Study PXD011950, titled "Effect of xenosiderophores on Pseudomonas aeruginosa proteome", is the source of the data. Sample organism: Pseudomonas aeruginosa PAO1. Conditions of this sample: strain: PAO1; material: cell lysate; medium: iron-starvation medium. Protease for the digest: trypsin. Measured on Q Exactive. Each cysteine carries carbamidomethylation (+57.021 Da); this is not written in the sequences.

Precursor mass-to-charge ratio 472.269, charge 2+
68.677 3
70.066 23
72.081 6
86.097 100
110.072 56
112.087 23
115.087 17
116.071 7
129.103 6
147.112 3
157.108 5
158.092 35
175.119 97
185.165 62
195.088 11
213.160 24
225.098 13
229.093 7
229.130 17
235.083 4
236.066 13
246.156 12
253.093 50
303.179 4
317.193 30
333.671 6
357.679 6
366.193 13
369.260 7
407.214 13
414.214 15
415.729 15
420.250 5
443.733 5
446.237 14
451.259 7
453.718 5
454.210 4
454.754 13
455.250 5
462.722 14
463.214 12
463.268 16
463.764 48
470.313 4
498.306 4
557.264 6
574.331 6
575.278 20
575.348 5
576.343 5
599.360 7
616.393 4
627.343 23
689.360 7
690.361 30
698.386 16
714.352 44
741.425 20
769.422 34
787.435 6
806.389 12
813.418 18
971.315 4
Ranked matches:
1. IVREEAAR: 0.90
Calculated monoisotopic mass: 942.5247 Da | Cleavages seen: 7 of 7 | Measured neutral mass: 942.523 Da | Order taken from the database: none
Matched peaks: imm L/I (86.10), y1 (175.12), a2 (185.17), prec-NH3++ (463.76), y6-NH3 (714.35), y1-NH3 (158.09), b7 (769.42), y3 (317.19), b2 (213.16), b5 (627.34), imm R-NH3 (112.09), a7 (741.43), y5 (575.28), y7-NH3 (813.42), y2-NH3 (229.13), prec-H2O++ (463.27), b6 (698.39), y7++ (415.73), y4 (446.24), y6++ (366.19), y7-NH3++ (407.21), y2 (246.16), b3 (369.26), imm V (72.08), y6-NH3++ (357.68), y5-H2O (557.26), y1-H2O (157.11), b4 (498.31)